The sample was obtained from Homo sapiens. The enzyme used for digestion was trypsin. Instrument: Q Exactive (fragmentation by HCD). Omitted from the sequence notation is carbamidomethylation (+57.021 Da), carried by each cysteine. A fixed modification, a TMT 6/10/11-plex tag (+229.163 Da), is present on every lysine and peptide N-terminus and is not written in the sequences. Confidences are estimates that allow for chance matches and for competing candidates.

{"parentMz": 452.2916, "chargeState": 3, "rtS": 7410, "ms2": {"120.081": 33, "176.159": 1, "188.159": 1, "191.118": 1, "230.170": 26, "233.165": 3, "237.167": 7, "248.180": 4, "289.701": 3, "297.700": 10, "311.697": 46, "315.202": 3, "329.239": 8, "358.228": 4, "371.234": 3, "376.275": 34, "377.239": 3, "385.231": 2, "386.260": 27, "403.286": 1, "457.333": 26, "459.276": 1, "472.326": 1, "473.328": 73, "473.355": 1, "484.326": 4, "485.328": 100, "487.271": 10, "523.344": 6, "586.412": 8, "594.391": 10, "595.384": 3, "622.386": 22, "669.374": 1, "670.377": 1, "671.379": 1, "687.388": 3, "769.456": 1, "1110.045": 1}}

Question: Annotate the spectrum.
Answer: 376.275 = y1; 473.328 = y2; 237.167 = y2^2+; 586.412 = y3; 329.239 = b1; 386.260 = b2; 485.328 = b3; 622.386 = b4; 311.697 = b4^2+; 769.456 = b5; 385.231 = b5^2+; 457.333 = a3; 594.391 = a4; 120.081 = immonium F; 230.170 = tag ion

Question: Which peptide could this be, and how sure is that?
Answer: VGVHFLPK (confidence 0.99)